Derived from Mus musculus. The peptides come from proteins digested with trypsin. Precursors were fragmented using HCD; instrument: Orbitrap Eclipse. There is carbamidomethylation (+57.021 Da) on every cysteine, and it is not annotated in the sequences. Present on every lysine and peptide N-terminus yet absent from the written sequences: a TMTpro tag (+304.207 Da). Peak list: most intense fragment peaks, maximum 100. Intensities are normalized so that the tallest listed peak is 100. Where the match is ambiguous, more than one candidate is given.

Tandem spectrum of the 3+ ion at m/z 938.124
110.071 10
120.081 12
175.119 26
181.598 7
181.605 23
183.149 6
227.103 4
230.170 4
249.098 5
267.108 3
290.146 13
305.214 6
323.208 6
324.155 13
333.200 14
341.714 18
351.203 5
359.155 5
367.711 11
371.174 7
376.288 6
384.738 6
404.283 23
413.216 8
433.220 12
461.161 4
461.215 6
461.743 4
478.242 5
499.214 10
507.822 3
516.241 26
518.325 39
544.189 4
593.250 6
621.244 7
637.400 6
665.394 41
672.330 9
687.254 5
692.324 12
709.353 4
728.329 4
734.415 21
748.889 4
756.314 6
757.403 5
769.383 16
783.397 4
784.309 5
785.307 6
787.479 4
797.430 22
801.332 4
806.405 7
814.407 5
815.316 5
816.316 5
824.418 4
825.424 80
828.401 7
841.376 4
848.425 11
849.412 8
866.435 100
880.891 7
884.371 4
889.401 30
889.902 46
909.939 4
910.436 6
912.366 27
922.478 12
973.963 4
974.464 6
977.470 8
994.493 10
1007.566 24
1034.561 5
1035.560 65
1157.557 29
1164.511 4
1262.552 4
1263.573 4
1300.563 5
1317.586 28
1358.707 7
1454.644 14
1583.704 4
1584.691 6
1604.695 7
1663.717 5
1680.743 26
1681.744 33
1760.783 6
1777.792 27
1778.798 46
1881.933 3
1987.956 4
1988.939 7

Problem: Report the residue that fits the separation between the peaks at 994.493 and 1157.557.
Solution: gap=163.064; residue=tyrosine (Y); residue mass=163.063

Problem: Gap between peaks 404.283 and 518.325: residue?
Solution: Gap of 114.042 observed, consistent with residue mass 114.043 for asparagine (N).

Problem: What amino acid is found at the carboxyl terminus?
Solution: R = arginine.

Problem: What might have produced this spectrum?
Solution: VNFCPLPPEHCYQPPGVPEDR
Confidence: almost certain

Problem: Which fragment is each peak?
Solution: 110.071 -> immonium H, 120.081 -> immonium F, 175.119 -> y1, 227.103 -> int. PE, 249.098 -> int. EH-H2O, 267.108 -> int. EH, 290.146 -> y2, 305.214 -> intact tag, 324.155 -> int. PPE, 351.203 -> int. PPGV, 371.174 -> int. CPL, 376.288 -> a1, 404.283 -> b1, 461.161 -> int. HCY, 461.215 -> int. PPEH, 499.214 -> y4-NH3, 516.241 -> y4, 518.325 -> b2, 621.244 -> int. PPEHC, 637.400 -> a3, 665.394 -> b3, 672.330 -> y6, 687.254 -> int. PEHCY, 769.383 -> y7, 784.309 -> int. PPEHCY, 785.307 -> int. PPEHCY isotope, 797.430 -> a4, 815.316 -> int. PEHCYQ, 816.316 -> int. PEHCYQ isotope, 825.424 -> b4, 828.401 -> b11^2+, 848.425 -> y8-H2O, 849.412 -> y8-NH3, 866.435 -> y8, 880.891 -> y15-NH3^2+, 889.401 -> y15^2+, 889.902 -> y15^2+ isotope, 909.939 -> b12^2+, 910.436 -> b12^2+ isotope, 922.478 -> b5, 973.963 -> b13^2+, 974.464 -> b13^2+ isotope, 977.470 -> y9-NH3, 994.493 -> y9, 1007.566 -> a6, 1035.560 -> b6, 1157.557 -> y10, 1300.563 -> y11-NH3, 1317.586 -> y11, 1358.707 -> b9, 1454.644 -> y12, 1663.717 -> y14-NH3, 1680.743 -> y14, 1681.744 -> y14 isotope, 1777.792 -> y15, 1778.798 -> y15 isotope

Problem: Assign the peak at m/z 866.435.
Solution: The ion observed at m/z 866.435 is y8. It represents the last 8 residues (PPGVPEDR), charge 1+.